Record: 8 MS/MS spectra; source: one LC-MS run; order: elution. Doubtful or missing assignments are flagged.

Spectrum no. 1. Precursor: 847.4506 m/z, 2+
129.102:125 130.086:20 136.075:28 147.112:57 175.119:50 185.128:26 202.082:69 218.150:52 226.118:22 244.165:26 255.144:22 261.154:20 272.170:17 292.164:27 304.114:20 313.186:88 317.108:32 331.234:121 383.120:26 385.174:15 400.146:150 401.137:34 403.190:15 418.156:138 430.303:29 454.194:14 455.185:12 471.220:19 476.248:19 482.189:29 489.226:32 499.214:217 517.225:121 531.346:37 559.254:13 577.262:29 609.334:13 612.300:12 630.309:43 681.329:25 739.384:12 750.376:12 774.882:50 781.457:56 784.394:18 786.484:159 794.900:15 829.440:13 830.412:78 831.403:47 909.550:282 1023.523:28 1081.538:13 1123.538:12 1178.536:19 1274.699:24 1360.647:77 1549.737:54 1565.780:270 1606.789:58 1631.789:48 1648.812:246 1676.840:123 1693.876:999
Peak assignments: no ion series assigned
Proposed peptide: unknown

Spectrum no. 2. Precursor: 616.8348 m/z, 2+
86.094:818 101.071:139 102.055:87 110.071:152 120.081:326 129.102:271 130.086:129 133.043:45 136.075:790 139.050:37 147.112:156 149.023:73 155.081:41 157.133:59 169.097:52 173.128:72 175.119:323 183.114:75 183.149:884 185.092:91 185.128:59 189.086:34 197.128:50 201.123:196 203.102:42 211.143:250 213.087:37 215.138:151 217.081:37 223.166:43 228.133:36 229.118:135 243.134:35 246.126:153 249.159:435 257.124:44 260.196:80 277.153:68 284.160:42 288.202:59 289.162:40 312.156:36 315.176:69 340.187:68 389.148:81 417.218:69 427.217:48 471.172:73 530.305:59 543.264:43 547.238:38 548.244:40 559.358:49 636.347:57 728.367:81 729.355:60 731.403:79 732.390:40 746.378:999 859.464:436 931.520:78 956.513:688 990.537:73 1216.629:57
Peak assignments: 175.119 is y1; 289.162 is y2; 417.218 is y3; 530.305 is y4; 746.378 is y6; 859.464 is y7; 956.513 is y8; 277.153 is b2; 728.367 is y6-H2O; 729.355 is y6-NH3; 249.159 is a2; 173.128 is int. SL-CO; 183.114 is int. SL-H2O; 183.149 is int. LP-CO; 189.086 is int. ES-CO; 201.123 is int. SL; 211.143 is int. LP; 215.138 is int. IE-CO; 217.081 is int. ES; 243.134 is int. IE; 340.187 is int. PIE; 427.217 is int. PIES; 101.071 is immonium Q; 102.055 is immonium E; 136.075 is immonium Y
Proposed peptide: YLPIESLQNR (0.90)

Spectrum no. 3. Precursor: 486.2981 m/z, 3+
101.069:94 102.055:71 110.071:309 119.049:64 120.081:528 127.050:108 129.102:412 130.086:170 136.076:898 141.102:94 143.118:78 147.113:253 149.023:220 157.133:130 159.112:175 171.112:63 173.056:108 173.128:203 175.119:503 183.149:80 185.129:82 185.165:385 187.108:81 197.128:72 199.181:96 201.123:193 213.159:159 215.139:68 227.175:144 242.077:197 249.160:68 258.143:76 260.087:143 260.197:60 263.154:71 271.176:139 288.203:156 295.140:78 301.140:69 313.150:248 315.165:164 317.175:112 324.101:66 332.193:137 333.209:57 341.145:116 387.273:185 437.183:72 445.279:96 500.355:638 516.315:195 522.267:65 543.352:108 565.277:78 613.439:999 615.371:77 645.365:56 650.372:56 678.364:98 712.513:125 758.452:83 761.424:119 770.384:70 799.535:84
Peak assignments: no ion series assigned
Proposed peptide: no reliable match

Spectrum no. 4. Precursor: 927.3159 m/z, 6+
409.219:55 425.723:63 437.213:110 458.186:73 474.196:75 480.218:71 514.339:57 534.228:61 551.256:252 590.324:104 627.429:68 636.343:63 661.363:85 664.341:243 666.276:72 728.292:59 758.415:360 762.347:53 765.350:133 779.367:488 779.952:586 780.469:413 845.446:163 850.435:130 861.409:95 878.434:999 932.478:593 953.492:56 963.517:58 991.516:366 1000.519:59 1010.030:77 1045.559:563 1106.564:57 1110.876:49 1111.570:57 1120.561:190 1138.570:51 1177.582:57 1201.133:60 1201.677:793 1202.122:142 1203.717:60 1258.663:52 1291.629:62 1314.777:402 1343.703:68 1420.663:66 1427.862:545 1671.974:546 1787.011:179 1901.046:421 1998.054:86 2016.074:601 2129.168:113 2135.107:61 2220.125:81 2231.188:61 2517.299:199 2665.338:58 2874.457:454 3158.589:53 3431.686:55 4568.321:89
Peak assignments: no ion series assigned
Proposed peptide: no confident match

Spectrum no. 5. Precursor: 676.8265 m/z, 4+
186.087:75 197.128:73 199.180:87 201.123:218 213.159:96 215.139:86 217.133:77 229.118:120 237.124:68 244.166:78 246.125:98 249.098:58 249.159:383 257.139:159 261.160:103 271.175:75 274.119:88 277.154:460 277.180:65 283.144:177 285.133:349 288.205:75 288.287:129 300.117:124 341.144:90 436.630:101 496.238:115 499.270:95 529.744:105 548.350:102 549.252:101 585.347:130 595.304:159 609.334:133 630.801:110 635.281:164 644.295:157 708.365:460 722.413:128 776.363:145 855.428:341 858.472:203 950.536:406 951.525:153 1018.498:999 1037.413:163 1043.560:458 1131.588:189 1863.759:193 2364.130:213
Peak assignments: no ion series assigned
Proposed peptide: no confident match

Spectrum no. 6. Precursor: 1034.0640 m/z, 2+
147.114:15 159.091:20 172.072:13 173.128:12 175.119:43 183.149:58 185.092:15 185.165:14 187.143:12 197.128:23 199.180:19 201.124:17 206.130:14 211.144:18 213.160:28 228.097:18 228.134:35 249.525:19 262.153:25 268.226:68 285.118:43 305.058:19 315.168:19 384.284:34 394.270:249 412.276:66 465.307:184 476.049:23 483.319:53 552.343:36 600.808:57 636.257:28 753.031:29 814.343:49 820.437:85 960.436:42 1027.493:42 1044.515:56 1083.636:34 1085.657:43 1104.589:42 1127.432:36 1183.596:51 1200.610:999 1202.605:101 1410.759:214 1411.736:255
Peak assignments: no ion series assigned
Proposed peptide: none found

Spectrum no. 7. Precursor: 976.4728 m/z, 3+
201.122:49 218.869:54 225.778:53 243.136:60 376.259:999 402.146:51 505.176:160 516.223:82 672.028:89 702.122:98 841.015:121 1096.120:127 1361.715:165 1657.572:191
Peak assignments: no ion series assigned
Proposed peptide: not identified

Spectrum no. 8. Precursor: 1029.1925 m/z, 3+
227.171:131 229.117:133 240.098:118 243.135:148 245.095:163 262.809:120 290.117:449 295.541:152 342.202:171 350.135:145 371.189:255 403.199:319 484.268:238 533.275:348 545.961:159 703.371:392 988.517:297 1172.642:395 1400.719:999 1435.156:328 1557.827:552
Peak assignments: no ion series assigned
Proposed peptide: unidentified

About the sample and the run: The biological material was derived from Schistosoma mansoni. Recorded for this sample: material: male head; time: adult, 45 days after mouse infection; sex: male. Digestion protease: trypsin.